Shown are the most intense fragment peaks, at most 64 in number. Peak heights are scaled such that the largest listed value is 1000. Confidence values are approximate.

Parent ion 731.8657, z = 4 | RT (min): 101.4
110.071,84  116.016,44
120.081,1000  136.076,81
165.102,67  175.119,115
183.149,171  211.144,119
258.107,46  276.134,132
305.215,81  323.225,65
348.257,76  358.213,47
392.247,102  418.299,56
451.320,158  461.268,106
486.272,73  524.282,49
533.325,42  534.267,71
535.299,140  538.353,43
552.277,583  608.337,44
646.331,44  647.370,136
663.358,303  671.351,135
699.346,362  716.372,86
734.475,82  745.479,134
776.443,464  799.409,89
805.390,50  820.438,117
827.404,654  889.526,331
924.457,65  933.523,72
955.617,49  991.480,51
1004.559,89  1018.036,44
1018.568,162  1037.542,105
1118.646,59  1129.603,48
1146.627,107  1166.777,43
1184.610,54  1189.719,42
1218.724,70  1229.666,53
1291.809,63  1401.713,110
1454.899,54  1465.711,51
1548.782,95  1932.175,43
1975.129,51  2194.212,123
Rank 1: (tmtpro)-SC(cam)FQPLFQFGDM(ox)QEIIQNFVR (99%)
Calculated monoisotopic mass: 2923.4322 Da
Precursor error: +0.5 ppm
Matched intensity: 72%
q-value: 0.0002
Protein: Protein NDRG2 (Ndrg2, Q8VBU2)
Protein positions: 77-97
Precursor neutral mass: 2923.434 Da
Residues whose order the peaks leave open: Q8-F9, G10-M12, N18-V20
Assigned peaks:
- imm(F), 120.081
- y1, 175.119
- int(PL-CO), 183.149
- int(PL), 211.144
- int(QE), 258.107
- int(FQ), 276.134
- whole tag, 305.215
- int(PLF), 358.213
- b1, 392.247
- int(FQPL), 486.272
- a2, 524.282
- b2-H2O, 534.267
- y4, 535.299
- b2, 552.277
- y5-NH3, 646.331
- y5, 663.358
- a3, 671.351
- b3, 699.346
- y6, 776.443
- a4, 799.409
- b4, 827.404
- y7, 889.526
- b5, 924.457
- y8, 1018.568
- b6, 1037.542
- y9-NH3, 1129.603
- y9, 1146.627
- b7, 1184.610
- y10-CH4SO, 1229.666
- y12-CH4SO, 1401.713
- y12, 1465.711
- y13-CH4SO, 1548.782

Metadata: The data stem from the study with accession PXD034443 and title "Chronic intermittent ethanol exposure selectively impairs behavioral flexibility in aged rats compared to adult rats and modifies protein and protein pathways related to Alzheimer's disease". Biological source: Rattus norvegicus. Conditions of this sample: material: hippocampus; time: aged (70 weeks old at start); tmt mix: ethanol gavage and water gavage rats; fraction: 20. Digestion: trypsin. Note that the instrument was Q Exactive HF.